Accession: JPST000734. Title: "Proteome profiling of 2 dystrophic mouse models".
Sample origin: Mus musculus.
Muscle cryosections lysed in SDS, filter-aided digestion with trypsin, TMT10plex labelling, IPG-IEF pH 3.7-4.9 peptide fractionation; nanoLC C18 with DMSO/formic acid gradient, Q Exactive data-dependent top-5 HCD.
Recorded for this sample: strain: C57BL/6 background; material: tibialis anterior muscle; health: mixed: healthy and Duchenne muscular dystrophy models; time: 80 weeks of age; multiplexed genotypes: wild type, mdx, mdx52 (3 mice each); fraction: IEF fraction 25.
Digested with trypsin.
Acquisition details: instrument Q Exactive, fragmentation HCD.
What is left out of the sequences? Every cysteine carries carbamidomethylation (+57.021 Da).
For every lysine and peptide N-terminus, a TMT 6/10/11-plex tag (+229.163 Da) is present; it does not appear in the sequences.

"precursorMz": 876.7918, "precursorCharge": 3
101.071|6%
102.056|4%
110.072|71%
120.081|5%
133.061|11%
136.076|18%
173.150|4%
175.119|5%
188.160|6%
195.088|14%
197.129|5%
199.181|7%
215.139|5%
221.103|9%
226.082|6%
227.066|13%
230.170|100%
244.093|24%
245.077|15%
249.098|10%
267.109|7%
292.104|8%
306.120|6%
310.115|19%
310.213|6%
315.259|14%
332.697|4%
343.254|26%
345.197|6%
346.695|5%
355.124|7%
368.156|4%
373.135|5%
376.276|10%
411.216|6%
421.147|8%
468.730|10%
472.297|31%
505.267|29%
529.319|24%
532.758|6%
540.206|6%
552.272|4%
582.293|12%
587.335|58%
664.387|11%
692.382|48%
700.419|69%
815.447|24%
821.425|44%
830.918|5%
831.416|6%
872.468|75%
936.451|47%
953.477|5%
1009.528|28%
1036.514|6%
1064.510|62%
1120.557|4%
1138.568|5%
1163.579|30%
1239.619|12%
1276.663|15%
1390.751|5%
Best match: IEGYEDQVLITEHGDLGN[Ammonia-loss]GK
Certainty: favoured
Neutral mass: 2627.354 Da
Matched peaks: 101.071 is imm Q; 102.056 is imm E; 110.072 is imm H; 136.076 is imm Y; 195.088 is internal HG; 197.129 is internal IT-H2O; 215.139 is internal IT; 227.066 is internal ED-H2O; 230.170 is tag ion; 244.093 is internal DQ; 245.077 is internal ED; 249.098 is internal EH-H2O; 267.109 is internal EH; 310.115 is internal HGD; 315.259 is a1; 343.254 is b1; 355.124 is internal EDQ-H2O; 368.156 is internal TEH; 373.135 is internal EDQ; 376.276 is y1; 472.297 is b2; 505.267 is y8 2+; 529.319 is b3; 587.335 is y4; 664.387 is a4; 692.382 is b4; 700.419 is y5; 815.447 is y6; 821.425 is b5; 872.468 is y7; 936.451 is b6; 1009.528 is y8; 1036.514 is a7; 1064.510 is b7; 1120.557 is y9-H2O; 1138.568 is y9; 1163.579 is b8; 1239.619 is y10; 1276.663 is b9